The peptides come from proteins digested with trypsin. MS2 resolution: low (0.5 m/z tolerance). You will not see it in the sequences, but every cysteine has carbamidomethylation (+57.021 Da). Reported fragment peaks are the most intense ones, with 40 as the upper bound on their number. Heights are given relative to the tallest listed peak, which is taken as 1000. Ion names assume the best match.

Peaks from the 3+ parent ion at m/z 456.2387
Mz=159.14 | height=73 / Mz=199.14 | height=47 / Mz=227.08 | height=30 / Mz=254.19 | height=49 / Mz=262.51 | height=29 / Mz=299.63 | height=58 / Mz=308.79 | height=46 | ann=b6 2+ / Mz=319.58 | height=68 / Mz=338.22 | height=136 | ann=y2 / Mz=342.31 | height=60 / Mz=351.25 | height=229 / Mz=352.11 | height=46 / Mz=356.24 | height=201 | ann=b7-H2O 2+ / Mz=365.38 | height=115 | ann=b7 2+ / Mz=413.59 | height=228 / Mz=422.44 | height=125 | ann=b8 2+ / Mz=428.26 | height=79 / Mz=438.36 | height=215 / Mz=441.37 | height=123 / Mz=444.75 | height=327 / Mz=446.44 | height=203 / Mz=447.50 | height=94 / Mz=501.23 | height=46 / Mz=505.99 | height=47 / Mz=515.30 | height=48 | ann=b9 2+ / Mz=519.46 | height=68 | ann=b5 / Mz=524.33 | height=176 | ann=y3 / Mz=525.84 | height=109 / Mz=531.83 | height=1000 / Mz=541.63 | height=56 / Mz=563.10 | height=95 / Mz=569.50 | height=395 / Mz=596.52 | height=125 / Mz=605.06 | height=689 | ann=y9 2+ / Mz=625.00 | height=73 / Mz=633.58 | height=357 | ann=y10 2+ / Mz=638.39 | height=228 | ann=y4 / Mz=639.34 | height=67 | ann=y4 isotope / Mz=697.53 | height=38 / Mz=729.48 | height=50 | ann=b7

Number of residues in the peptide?
Residues: 11.

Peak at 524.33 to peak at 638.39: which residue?
The spacing of 114.06 matches asparagine (N), whose residue mass is 114.04.

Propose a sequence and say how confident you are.
TGFRGPLNWYR [confident]

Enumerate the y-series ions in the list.
y2, y3, y4, y9 and y10.

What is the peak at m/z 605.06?
m/z 605.06 is assigned as y9 2+, that is, the last 9 residues (FRGPLNWYR), charge 2+.

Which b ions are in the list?
b5, b6, b7, b8 and b9.

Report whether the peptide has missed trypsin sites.
The count is 1, after R4.